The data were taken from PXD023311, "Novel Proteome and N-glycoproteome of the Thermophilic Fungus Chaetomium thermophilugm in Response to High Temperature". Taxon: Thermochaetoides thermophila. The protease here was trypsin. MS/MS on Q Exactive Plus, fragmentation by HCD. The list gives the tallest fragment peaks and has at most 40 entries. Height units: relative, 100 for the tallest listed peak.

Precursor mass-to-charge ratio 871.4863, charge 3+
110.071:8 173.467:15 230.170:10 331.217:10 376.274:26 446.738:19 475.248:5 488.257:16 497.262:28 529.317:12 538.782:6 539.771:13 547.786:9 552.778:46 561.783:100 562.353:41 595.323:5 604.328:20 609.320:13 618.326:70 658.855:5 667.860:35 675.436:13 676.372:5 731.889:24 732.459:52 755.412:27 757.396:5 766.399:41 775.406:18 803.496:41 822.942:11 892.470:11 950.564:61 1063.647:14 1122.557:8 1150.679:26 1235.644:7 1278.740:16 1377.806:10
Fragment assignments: 376.274 [y1], 562.353 [y2], 675.436 [y3], 732.459 [y4], 803.496 [y5], 950.564 [y6], 1063.647 [y7], 1150.679 [y8], 1278.740 [y9], 1377.806 [y10], 331.217 [b1], 529.317 [b3], 755.412 [b5], 892.470 [b6], 446.738 [b6(2+)], 497.262 [b7(2+)], 1122.557 [b8], 561.783 [b8(2+)], 1235.644 [b9], 618.326 [b9(2+)], 667.860 [b10(2+)], 731.889 [b11(2+)], 775.406 [b12(2+)], 488.257 [b7-18(2+)], 552.778 [b8-18(2+)], 609.320 [b9-18(2+)], 658.855 [b10-18(2+)], 766.399 [b12-18(2+)], 822.942 [b13-18(2+)], 110.071 [Imm-H], 230.170 [whole tag]
Call: [+229.1629]-TPTPEHTEIVQSIFAGLWK[+229.1629]
P(correct): 0.99
PTMs: a TMT 6/10/11-plex tag on the N-terminus and a TMT 6/10/11-plex tag on K19
Chemical formula: C116[13C]8H192N26[15N]2O33
Monoisotopic mass: 2611.4416 Da
Precursor mass error: -1.7 ppm
Intensity explained: 91%
Bonds covered: 16 of 18
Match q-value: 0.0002
Residues the ladder does not order: P2-T3, P4-E5